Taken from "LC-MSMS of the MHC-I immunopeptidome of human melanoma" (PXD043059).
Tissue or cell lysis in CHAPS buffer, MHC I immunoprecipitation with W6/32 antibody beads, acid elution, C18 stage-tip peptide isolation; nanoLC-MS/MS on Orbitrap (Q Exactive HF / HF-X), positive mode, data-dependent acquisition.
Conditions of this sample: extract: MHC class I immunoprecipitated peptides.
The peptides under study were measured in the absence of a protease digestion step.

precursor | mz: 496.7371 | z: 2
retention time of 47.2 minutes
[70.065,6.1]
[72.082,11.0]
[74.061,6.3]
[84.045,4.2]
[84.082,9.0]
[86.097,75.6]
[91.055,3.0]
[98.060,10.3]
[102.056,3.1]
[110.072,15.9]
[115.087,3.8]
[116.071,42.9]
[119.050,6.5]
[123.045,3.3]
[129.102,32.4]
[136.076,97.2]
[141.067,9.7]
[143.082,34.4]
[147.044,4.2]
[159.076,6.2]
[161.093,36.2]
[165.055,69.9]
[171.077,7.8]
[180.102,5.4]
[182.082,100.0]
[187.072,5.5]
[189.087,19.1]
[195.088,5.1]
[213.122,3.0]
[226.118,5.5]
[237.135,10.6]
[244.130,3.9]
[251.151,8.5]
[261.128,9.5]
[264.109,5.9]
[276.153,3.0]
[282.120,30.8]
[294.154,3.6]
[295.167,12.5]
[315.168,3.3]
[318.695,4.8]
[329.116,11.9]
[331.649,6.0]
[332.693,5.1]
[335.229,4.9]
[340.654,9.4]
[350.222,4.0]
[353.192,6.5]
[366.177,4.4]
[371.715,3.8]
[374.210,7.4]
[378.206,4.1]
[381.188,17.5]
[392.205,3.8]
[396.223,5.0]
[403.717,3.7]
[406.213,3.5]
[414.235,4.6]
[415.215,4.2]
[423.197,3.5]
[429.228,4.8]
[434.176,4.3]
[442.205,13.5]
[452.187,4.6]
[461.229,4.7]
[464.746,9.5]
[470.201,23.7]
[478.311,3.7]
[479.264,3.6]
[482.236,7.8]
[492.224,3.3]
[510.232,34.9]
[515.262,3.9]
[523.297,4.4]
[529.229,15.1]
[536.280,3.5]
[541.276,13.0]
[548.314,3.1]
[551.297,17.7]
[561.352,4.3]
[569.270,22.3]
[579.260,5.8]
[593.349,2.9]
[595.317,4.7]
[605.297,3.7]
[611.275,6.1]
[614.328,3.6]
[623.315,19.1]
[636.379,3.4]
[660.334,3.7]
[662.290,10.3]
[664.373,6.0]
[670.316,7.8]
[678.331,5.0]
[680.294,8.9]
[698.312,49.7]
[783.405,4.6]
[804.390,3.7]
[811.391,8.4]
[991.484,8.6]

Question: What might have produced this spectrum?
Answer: STSGHVELY
Match probability: 0.98

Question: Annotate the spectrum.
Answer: imm. V 72.082, imm. T 74.061, imm. E-H2O 84.045, imm. L/I 86.097, imm. E 102.056, imm. H 110.072, imm. Y 136.076, a2+ 161.093, b2-H2O+ 171.077, y1+ 182.082, b2+ 189.087, GH internal 195.088, HV internal 237.135, SGH-H2O internal 264.109, SGH internal 282.120, GHV internal 294.154, y2+ 295.167, b7-H2O++ 340.654, HVE internal 366.177, SGHV internal 381.188, GHVE internal 423.197, a5+ 442.205, b5-H2O+ 452.187, b5+ 470.201, HVEL internal 479.264, a6+ 541.276, b6+ 569.270, y5+ 660.334, a7+ 670.316, b7+ 698.312, a8+ 783.405, y7+ 804.390, b8+ 811.391